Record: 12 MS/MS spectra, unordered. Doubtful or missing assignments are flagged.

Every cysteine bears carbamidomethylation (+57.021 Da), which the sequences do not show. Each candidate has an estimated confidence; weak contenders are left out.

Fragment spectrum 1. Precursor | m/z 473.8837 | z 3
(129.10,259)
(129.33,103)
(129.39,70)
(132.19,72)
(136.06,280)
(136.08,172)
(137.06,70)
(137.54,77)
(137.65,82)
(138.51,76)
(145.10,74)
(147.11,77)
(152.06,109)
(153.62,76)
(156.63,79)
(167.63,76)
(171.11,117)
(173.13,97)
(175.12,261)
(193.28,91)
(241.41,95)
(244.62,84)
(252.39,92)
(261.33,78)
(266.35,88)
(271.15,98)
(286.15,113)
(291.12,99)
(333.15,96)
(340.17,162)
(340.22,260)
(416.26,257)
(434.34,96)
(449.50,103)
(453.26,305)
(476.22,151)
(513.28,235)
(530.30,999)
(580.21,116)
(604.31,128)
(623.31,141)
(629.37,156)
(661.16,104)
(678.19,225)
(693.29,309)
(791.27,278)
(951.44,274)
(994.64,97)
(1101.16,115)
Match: NGS[Phospho]HSDLVNLQR
Conf.: weak, 55%
Alternative assignments: NGSHS[Phospho]DLVNLQR [weak, 45%]
The fragments leave the site open.
Measured neutral mass: 1418.629 Da
Interpreted peaks (first sequence):
(129.10,259) n/a
(129.33,103) n/a
(129.39,70) n/a
(132.19,72) n/a
(136.06,280) n/a
(136.08,172) n/a
(137.06,70) n/a
(137.54,77) n/a
(137.65,82) n/a
(138.51,76) n/a
(145.10,74) n/a
(147.11,77) n/a
(152.06,109) n/a
(153.62,76) n/a
(156.63,79) n/a
(167.63,76) n/a
(171.11,117) n/a
(173.13,97) n/a
(175.12,261) y1
(193.28,91) n/a
(241.41,95) n/a
(244.62,84) n/a
(252.39,92) n/a
(261.33,78) n/a
(266.35,88) n/a
(271.15,98) n/a
(286.15,113) y2-NH3
(291.12,99) n/a
(333.15,96) n/a
(340.17,162) n/a
(340.22,260) n/a
(416.26,257) y3
(434.34,96) n/a
(449.50,103) n/a
(453.26,305) n/a
(476.22,151) n/a
(513.28,235) y4-NH3
(530.30,999) y4
(580.21,116) b6-H3PO4
(604.31,128) y11-H3PO4^2
(623.31,141) n/a
(629.37,156) y5
(661.16,104) b6-NH3
(678.19,225) b6
(693.29,309) b7-H3PO4
(791.27,278) b7
(951.44,274) n/a
(994.64,97) n/a
(1101.16,115) n/a

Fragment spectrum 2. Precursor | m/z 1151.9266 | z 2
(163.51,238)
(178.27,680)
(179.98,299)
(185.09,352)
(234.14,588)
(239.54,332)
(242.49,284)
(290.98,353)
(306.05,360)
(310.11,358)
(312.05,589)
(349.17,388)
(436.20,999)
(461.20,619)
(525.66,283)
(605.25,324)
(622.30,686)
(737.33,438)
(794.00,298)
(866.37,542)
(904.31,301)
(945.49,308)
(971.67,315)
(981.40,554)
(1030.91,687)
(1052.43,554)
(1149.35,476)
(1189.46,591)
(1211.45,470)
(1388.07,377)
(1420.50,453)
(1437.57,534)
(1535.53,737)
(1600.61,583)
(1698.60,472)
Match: GSPSFEYDSNS[Phospho]ADEDSVSDSK
Conf.: weak, 55%
Alternative assignments: GSPSFEYDS[Phospho]NSADEDSVSDSK [weak, 40%]
The fragments leave the site open.
Measured neutral mass: 2301.839 Da
Interpreted peaks (first sequence):
(163.51,238) n/a
(178.27,680) n/a
(179.98,299) n/a
(185.09,352) internal-SP
(234.14,588) y2
(239.54,332) n/a
(242.49,284) n/a
(290.98,353) n/a
(306.05,360) n/a
(310.11,358) n/a
(312.05,589) n/a
(349.17,388) y3
(436.20,999) y4
(461.20,619) internal-PSFE
(525.66,283) n/a
(605.25,324) b6
(622.30,686) y6
(737.33,438) y7
(794.00,298) n/a
(866.37,542) y8
(904.31,301) n/a
(945.49,308) n/a
(971.67,315) n/a
(981.40,554) y9
(1030.91,687) y19-H3PO4^2
(1052.43,554) y10
(1149.35,476) n/a
(1189.46,591) n/a
(1211.45,470) n/a
(1388.07,377) n/a
(1420.50,453) y13
(1437.57,534) y14-H3PO4
(1535.53,737) y14
(1600.61,583) y15-H3PO4
(1698.60,472) y15

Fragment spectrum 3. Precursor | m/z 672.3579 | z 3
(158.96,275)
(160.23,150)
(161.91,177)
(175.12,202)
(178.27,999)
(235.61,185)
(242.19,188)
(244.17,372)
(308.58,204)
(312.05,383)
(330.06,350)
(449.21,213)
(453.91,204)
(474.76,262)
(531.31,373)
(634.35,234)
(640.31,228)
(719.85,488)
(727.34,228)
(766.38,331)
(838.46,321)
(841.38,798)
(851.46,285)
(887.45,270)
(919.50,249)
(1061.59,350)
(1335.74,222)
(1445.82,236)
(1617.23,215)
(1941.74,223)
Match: LKIEHETPLLNSSKT[Phospho]PK
Conf.: strong, 85%
Alternative assignments: LKIEHETPLLNSS[Phospho]KTPK [very weak, 10%]
The fragments leave the site open.
Measured neutral mass: 2014.052 Da
Interpreted peaks (first sequence):
(158.96,275) n/a
(160.23,150) n/a
(161.91,177) n/a
(175.12,202) n/a
(178.27,999) n/a
(235.61,185) n/a
(242.19,188) b2
(244.17,372) y2
(308.58,204) n/a
(312.05,383) n/a
(330.06,350) n/a
(449.21,213) n/a
(453.91,204) n/a
(474.76,262) b8^2
(531.31,373) b9^2
(634.35,234) n/a
(640.31,228) y5
(719.85,488) n/a
(727.34,228) y6
(766.38,331) y13^2
(838.46,321) y15-H3PO4^2
(841.38,798) y7
(851.46,285) b7
(887.45,270) y15^2
(919.50,249) n/a
(1061.59,350) b9
(1335.74,222) n/a
(1445.82,236) n/a
(1617.23,215) n/a
(1941.74,223) n/a

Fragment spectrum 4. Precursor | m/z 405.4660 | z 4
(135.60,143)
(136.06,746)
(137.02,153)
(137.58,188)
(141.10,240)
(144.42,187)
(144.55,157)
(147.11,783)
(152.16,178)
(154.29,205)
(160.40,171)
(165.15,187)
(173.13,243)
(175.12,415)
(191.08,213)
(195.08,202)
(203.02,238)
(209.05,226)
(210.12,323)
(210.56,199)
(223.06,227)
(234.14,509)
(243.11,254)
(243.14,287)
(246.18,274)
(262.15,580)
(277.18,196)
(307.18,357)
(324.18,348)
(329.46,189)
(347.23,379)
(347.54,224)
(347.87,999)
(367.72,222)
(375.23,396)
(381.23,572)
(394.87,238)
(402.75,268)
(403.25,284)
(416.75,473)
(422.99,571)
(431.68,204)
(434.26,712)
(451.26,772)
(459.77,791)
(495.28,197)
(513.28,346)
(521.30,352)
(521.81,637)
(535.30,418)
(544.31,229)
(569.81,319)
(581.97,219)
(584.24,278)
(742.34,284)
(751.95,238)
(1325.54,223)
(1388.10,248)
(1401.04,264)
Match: TLRRPHAS[Phospho]SVSTVK
Conf.: moderate, 80%
Alternative assignments: TLRRPHASS[Phospho]VSTVK [very weak, 15%]
The fragments leave the site open.
Measured neutral mass: 1617.835 Da
Interpreted peaks (first sequence):
(135.60,143) n/a
(136.06,746) n/a
(137.02,153) n/a
(137.58,188) n/a
(141.10,240) n/a
(144.42,187) n/a
(144.55,157) n/a
(147.11,783) y1
(152.16,178) n/a
(154.29,205) n/a
(160.40,171) n/a
(165.15,187) n/a
(173.13,243) n/a
(175.12,415) n/a
(191.08,213) n/a
(195.08,202) n/a
(203.02,238) n/a
(209.05,226) n/a
(210.12,323) n/a
(210.56,199) n/a
(223.06,227) n/a
(234.14,509) n/a
(243.11,254) n/a
(243.14,287) n/a
(246.18,274) y2
(262.15,580) n/a
(277.18,196) n/a
(307.18,357) n/a
(324.18,348) n/a
(329.46,189) n/a
(347.23,379) y3
(347.54,224) n/a
(347.87,999) n/a
(367.72,222) n/a
(375.23,396) n/a
(381.23,572) b6^2
(394.87,238) n/a
(402.75,268) n/a
(403.25,284) n/a
(416.75,473) b7^2
(422.99,571) n/a
(431.68,204) n/a
(434.26,712) y4
(451.26,772) b8-H3PO4^2
(459.77,791) n/a
(495.28,197) n/a
(513.28,346) n/a
(521.30,352) n/a
(521.81,637) n/a
(535.30,418) n/a
(544.31,229) b10-H3PO4^2
(569.81,319) n/a
(581.97,219) n/a
(584.24,278) n/a
(742.34,284) n/a
(751.95,238) n/a
(1325.54,223) n/a
(1388.10,248) n/a
(1401.04,264) n/a

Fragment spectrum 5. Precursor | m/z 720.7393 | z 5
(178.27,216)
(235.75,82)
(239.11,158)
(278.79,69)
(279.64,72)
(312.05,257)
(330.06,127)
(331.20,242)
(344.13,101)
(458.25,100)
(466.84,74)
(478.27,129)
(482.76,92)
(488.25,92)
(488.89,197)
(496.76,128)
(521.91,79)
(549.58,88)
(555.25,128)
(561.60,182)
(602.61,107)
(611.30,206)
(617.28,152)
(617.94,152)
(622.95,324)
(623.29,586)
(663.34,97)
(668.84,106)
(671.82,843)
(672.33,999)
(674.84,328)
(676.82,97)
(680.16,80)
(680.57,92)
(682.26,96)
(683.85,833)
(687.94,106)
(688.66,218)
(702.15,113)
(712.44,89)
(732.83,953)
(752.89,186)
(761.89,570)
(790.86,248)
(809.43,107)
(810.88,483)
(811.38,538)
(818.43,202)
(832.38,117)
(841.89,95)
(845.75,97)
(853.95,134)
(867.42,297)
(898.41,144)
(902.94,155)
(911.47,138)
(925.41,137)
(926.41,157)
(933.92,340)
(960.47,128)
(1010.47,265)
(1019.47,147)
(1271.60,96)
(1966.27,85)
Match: unknown
Measured neutral mass: 3598.660 Da

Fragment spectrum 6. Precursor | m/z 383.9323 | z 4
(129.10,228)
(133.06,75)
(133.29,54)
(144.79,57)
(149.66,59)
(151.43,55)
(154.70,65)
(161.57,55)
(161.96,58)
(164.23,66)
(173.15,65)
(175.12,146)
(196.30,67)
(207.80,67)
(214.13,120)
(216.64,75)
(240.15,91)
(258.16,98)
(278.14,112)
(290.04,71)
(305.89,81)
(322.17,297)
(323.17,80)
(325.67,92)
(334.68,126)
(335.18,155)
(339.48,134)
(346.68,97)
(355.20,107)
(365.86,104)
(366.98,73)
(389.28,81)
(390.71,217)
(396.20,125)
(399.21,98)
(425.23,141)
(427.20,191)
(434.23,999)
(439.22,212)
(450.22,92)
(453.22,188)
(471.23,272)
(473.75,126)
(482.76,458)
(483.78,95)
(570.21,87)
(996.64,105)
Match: none found
Measured neutral mass: 1531.700 Da

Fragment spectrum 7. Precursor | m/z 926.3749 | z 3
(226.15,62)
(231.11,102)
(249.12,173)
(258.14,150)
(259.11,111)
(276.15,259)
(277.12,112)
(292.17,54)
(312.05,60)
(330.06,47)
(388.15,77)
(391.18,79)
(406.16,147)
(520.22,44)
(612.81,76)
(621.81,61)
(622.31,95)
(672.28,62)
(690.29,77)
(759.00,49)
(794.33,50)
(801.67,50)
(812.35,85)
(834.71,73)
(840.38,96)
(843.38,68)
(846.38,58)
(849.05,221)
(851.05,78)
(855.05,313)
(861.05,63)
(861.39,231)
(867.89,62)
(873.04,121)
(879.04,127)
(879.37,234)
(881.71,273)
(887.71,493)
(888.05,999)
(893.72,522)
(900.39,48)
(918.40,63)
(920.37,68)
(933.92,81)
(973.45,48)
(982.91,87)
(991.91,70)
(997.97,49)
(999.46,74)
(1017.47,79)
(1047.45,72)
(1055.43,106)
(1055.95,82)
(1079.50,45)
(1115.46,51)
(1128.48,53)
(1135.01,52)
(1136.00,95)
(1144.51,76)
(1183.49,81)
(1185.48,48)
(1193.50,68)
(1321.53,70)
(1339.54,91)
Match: EFEYKDQDQSS[Phospho]PKVEVT[Phospho]SEDEK
Conf.: weak, 40%
Alternative assignments: EFEYKDQDQSS[Phospho]PKVEVTS[Phospho]EDEK [very weak, 35%]; EFEYKDQDQS[Phospho]SPKVEVT[Phospho]SEDEK [very weak, 10%]; EFEYKDQDQS[Phospho]SPKVEVTS[Phospho]EDEK [very weak, 10%]
The fragments leave the site open.
Measured neutral mass: 2776.103 Da
Interpreted peaks (first sequence):
(226.15,62) n/a
(231.11,102) n/a
(249.12,173) a2
(258.14,150) y2-H2O
(259.11,111) b2-H2O
(276.15,259) y2
(277.12,112) b2
(292.17,54) n/a
(312.05,60) n/a
(330.06,47) n/a
(388.15,77) b3-H2O
(391.18,79) y3
(406.16,147) b3
(520.22,44) y4
(612.81,76) n/a
(621.81,61) y11-H3PO4^2
(622.31,95) n/a
(672.28,62) n/a
(690.29,77) y6-H3PO4
(759.00,49) n/a
(794.33,50) b6-H2O
(801.67,50) n/a
(812.35,85) b6
(834.71,73) n/a
(840.38,96) n/a
(843.38,68) n/a
(846.38,58) n/a
(849.05,221) n/a
(851.05,78) n/a
(855.05,313) n/a
(861.05,63) n/a
(861.39,231) n/a
(867.89,62) n/a
(873.04,121) n/a
(879.04,127) n/a
(879.37,234) n/a
(881.71,273) n/a
(887.71,493) n/a
(888.05,999) n/a
(893.72,522) p-H3PO4^3
(900.39,48) n/a
(918.40,63) y8-H3PO4
(920.37,68) p-H2O^3
(933.92,81) n/a
(973.45,48) n/a
(982.91,87) n/a
(991.91,70) y17-H3PO4^2
(997.97,49) n/a
(999.46,74) n/a
(1017.47,79) y9-H3PO4
(1047.45,72) n/a
(1055.43,106) b8
(1055.95,82) y18-H3PO4^2
(1079.50,45) n/a
(1115.46,51) n/a
(1128.48,53) n/a
(1135.01,52) n/a
(1136.00,95) n/a
(1144.51,76) n/a
(1183.49,81) b9
(1185.48,48) n/a
(1193.50,68) n/a
(1321.53,70) n/a
(1339.54,91) b11-H3PO4

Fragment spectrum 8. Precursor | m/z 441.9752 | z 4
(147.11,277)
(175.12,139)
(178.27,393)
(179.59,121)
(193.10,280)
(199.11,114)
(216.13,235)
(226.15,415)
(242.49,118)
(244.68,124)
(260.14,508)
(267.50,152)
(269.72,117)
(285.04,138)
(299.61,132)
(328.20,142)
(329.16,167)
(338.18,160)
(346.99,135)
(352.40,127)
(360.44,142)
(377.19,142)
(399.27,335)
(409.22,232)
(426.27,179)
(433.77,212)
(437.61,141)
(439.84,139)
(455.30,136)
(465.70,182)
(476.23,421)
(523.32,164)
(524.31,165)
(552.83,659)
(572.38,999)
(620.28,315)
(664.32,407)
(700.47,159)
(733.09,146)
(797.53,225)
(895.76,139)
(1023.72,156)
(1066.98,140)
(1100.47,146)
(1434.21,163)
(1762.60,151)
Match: KMS[Phospho]FSGYSPKPISKK
Conf.: strong, 85%
Alternative assignments: KMSFS[Phospho]GYSPKPISKK [very weak, 5%]
The fragments leave the site open.
Measured neutral mass: 1763.872 Da
Interpreted peaks (first sequence):
(147.11,277) y1
(175.12,139) n/a
(178.27,393) n/a
(179.59,121) n/a
(193.10,280) n/a
(199.11,114) n/a
(216.13,235) internal-SK
(226.15,415) internal-PK
(242.49,118) n/a
(244.68,124) n/a
(260.14,508) b2
(267.50,152) n/a
(269.72,117) n/a
(285.04,138) n/a
(299.61,132) n/a
(328.20,142) n/a
(329.16,167) b3-H3PO4
(338.18,160) n/a
(346.99,135) n/a
(352.40,127) n/a
(360.44,142) n/a
(377.19,142) y13^4
(399.27,335) y7^2
(409.22,232) n/a
(426.27,179) internal-KPIS
(433.77,212) y8-H2O^2
(437.61,141) n/a
(439.84,139) n/a
(455.30,136) n/a
(465.70,182) n/a
(476.23,421) b4-H3PO4
(523.32,164) internal-PKPIS
(524.31,165) y9^2
(552.83,659) y10^2
(572.38,999) y5
(620.28,315) b6-H3PO4
(664.32,407) n/a
(700.47,159) y6
(733.09,146) n/a
(797.53,225) y7
(895.76,139) n/a
(1023.72,156) n/a
(1066.98,140) n/a
(1100.47,146) n/a
(1434.21,163) n/a
(1762.60,151) n/a

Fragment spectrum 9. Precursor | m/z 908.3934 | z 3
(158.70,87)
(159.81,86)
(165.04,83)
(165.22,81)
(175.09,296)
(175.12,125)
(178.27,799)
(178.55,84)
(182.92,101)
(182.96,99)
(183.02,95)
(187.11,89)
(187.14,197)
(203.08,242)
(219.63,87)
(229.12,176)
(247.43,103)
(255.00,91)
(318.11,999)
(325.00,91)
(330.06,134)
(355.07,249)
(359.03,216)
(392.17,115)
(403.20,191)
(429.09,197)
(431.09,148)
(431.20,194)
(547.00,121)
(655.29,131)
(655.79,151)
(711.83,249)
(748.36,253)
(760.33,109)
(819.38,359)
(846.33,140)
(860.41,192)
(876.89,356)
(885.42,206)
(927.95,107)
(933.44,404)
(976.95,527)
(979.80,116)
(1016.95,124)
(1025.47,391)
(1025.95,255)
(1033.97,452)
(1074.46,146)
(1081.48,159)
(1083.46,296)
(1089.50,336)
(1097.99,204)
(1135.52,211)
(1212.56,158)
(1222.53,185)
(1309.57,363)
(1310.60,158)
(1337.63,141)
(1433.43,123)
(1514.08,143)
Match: AMDLQNSLDSQLSSSYHSTAS[Phospho]SASR
Conf.: very weak, 30%
Alternative assignments: AMDLQNSLDSQLSSSYHSTASS[Phospho]ASR [very weak, 25%]; AMDLQNSLDSQLSSSYHS[Phospho]TASSASR [very weak, 25%]; AMDLQNSLDSQLSSSYHST[Phospho]ASSASR [very weak, 10%]
The fragments leave the site open.
Measured neutral mass: 2722.158 Da
Interpreted peaks (first sequence):
(158.70,87) n/a
(159.81,86) n/a
(165.04,83) n/a
(165.22,81) n/a
(175.09,296) a2
(175.12,125) y1
(178.27,799) n/a
(178.55,84) n/a
(182.92,101) n/a
(182.96,99) n/a
(183.02,95) n/a
(187.11,89) n/a
(187.14,197) n/a
(203.08,242) b2
(219.63,87) n/a
(229.12,176) internal-DL
(247.43,103) n/a
(255.00,91) n/a
(318.11,999) b3
(325.00,91) n/a
(330.06,134) n/a
(355.07,249) n/a
(359.03,216) n/a
(392.17,115) n/a
(403.20,191) a4
(429.09,197) n/a
(431.09,148) n/a
(431.20,194) b4
(547.00,121) n/a
(655.29,131) b6-H2O
(655.79,151) n/a
(711.83,249) y14-H3PO4^2
(748.36,253) y8-H3PO4
(760.33,109) b7
(819.38,359) y16-H3PO4^2
(846.33,140) y8
(860.41,192) n/a
(876.89,356) y17-H3PO4^2
(885.42,206) y9-H3PO4
(927.95,107) n/a
(933.44,404) y18-H3PO4^2
(976.95,527) y19-H3PO4^2
(979.80,116) n/a
(1016.95,124) n/a
(1025.47,391) n/a
(1025.95,255) y19^2
(1033.97,452) y20-H3PO4^2
(1074.46,146) n/a
(1081.48,159) n/a
(1083.46,296) n/a
(1089.50,336) n/a
(1097.99,204) y21-H3PO4^2
(1135.52,211) y11-H3PO4
(1212.56,158) n/a
(1222.53,185) y12-H3PO4
(1309.57,363) y13-H3PO4
(1310.60,158) y13-H3PO4 isotope
(1337.63,141) n/a
(1433.43,123) n/a
(1514.08,143) n/a

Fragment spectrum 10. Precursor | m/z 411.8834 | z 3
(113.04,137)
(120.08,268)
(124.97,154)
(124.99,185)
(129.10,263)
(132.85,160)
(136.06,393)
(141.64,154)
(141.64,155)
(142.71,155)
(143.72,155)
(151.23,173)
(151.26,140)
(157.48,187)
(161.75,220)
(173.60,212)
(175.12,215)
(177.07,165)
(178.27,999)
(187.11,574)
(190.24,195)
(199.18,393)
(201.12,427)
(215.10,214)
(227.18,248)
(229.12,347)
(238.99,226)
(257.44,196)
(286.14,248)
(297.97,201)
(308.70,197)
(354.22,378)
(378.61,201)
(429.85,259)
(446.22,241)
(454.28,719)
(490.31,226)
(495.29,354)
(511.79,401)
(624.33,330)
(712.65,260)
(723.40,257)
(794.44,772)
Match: IDLSPS[Phospho]PIRR
Conf.: strong, 95%
Measured neutral mass: 1232.628 Da
Interpreted peaks:
(113.04,137) n/a
(120.08,268) n/a
(124.97,154) n/a
(124.99,185) n/a
(129.10,263) n/a
(132.85,160) n/a
(136.06,393) n/a
(141.64,154) n/a
(141.64,155) n/a
(142.71,155) n/a
(143.72,155) n/a
(151.23,173) n/a
(151.26,140) n/a
(157.48,187) n/a
(161.75,220) n/a
(173.60,212) n/a
(175.12,215) y1
(177.07,165) n/a
(178.27,999) n/a
(187.11,574) n/a
(190.24,195) n/a
(199.18,393) n/a
(201.12,427) a2
(215.10,214) n/a
(227.18,248) n/a
(229.12,347) b2
(238.99,226) n/a
(257.44,196) n/a
(286.14,248) n/a
(297.97,201) n/a
(308.70,197) n/a
(354.22,378) y6-H3PO4^2
(378.61,201) n/a
(429.85,259) n/a
(446.22,241) n/a
(454.28,719) y8-H3PO4^2
(490.31,226) n/a
(495.29,354) n/a
(511.79,401) y9-H3PO4^2
(624.33,330) n/a
(712.65,260) n/a
(723.40,257) n/a
(794.44,772) y7-H3PO4

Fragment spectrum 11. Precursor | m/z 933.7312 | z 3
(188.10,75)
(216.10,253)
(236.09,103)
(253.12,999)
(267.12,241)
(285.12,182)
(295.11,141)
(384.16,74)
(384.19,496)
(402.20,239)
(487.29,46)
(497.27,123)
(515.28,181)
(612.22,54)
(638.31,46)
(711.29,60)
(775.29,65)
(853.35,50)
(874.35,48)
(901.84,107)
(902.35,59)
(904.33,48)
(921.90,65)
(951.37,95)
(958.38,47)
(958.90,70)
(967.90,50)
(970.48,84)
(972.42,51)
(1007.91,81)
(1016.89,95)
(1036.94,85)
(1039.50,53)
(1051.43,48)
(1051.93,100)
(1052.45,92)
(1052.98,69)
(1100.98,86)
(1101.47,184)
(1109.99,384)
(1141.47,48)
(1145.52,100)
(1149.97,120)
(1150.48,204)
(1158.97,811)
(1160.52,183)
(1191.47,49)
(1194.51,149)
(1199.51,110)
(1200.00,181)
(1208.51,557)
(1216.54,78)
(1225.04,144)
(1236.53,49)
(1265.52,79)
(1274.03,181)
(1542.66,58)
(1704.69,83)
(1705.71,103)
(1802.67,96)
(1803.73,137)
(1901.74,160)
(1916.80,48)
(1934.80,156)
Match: NTSVLPKDDS[Phospho]LYEYHTEEDVMYA
Conf.: very strong, 98%
Measured neutral mass: 2798.172 Da
Interpreted peaks:
(188.10,75) a2
(216.10,253) b2
(236.09,103) n/a
(253.12,999) y2
(267.12,241) internal-MY-CO
(285.12,182) b3-H2O
(295.11,141) internal-MY
(384.16,74) y3
(384.19,496) b4-H2O
(402.20,239) b4
(487.29,46) a5
(497.27,123) b5-H2O
(515.28,181) b5
(612.22,54) n/a
(638.31,46) n/a
(711.29,60) n/a
(775.29,65) n/a
(853.35,50) n/a
(874.35,48) n/a
(901.84,107) n/a
(902.35,59) n/a
(904.33,48) n/a
(921.90,65) b15^2
(951.37,95) n/a
(958.38,47) n/a
(958.90,70) n/a
(967.90,50) n/a
(970.48,84) b9
(972.42,51) b16^2
(1007.91,81) n/a
(1016.89,95) n/a
(1036.94,85) b17^2
(1039.50,53) b10-H3PO4
(1051.43,48) n/a
(1051.93,100) n/a
(1052.45,92) n/a
(1052.98,69) n/a
(1100.98,86) n/a
(1101.47,184) b18^2
(1109.99,384) b19-H3PO4^2
(1141.47,48) n/a
(1145.52,100) n/a
(1149.97,120) b19-H2O^2
(1150.48,204) b19-NH3^2
(1158.97,811) b19^2
(1160.52,183) n/a
(1191.47,49) n/a
(1194.51,149) n/a
(1199.51,110) n/a
(1200.00,181) b20-NH3^2
(1208.51,557) b20^2
(1216.54,78) n/a
(1225.04,144) b21-H3PO4^2
(1236.53,49) n/a
(1265.52,79) b21-NH3^2
(1274.03,181) b21^2
(1542.66,58) b13
(1704.69,83) n/a
(1705.71,103) n/a
(1802.67,96) n/a
(1803.73,137) n/a
(1901.74,160) n/a
(1916.80,48) n/a
(1934.80,156) n/a

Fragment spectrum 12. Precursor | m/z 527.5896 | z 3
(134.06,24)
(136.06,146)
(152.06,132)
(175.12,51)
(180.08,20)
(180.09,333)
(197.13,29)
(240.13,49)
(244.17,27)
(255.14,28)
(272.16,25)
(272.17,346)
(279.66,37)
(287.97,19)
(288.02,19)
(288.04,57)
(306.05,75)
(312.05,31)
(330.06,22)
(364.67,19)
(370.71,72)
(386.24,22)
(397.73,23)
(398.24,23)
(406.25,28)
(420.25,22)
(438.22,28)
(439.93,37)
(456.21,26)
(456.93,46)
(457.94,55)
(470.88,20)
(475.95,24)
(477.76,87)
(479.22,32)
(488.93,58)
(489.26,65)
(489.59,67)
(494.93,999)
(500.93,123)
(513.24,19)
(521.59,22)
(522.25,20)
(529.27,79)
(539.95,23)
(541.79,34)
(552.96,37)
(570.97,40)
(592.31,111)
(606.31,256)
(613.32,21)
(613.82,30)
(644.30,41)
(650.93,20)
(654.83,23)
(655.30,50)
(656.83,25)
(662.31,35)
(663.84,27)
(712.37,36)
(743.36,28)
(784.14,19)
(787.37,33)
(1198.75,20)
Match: RTSGRLS[Phospho]VDQEPR
Conf.: strong, 90%
Alternative assignments: RTS[Phospho]GRLSVDQEPR [very weak, 5%]
The fragments leave the site open.
Measured neutral mass: 1579.747 Da
Interpreted peaks (first sequence):
(134.06,24) n/a
(136.06,146) n/a
(152.06,132) n/a
(175.12,51) y1
(180.08,20) n/a
(180.09,333) n/a
(197.13,29) n/a
(240.13,49) n/a
(244.17,27) n/a
(255.14,28) y2-NH3
(272.16,25) n/a
(272.17,346) y2
(279.66,37) b5^2
(287.97,19) n/a
(288.02,19) n/a
(288.04,57) n/a
(306.05,75) n/a
(312.05,31) n/a
(330.06,22) n/a
(364.67,19) n/a
(370.71,72) b7-H3PO4^2
(386.24,22) n/a
(397.73,23) n/a
(398.24,23) n/a
(406.25,28) n/a
(420.25,22) b8-H3PO4^2
(438.22,28) n/a
(439.93,37) n/a
(456.21,26) n/a
(456.93,46) n/a
(457.94,55) n/a
(470.88,20) n/a
(475.95,24) n/a
(477.76,87) b9-H3PO4^2
(479.22,32) n/a
(488.93,58) n/a
(489.26,65) n/a
(489.59,67) n/a
(494.93,999) p-H3PO4^3
(500.93,123) n/a
(513.24,19) n/a
(521.59,22) p-H2O^3
(522.25,20) n/a
(529.27,79) y4
(539.95,23) n/a
(541.79,34) b10-H3PO4^2
(552.96,37) n/a
(570.97,40) n/a
(592.31,111) n/a
(606.31,256) b11-H3PO4^2
(613.32,21) y11-H3PO4^2
(613.82,30) y11-H3PO4^2 isotope
(644.30,41) y5
(650.93,20) n/a
(654.83,23) b12-H3PO4^2
(655.30,50) b11^2
(656.83,25) n/a
(662.31,35) y11^2
(663.84,27) y12-H3PO4^2
(712.37,36) n/a
(743.36,28) y6
(784.14,19) n/a
(787.37,33) n/a
(1198.75,20) n/a

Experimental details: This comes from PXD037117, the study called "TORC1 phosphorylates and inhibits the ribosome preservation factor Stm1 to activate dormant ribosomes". Species in the dataset: Saccharomyces cerevisiae and Homo sapiens. Acquired on Orbitrap Fusion Lumos.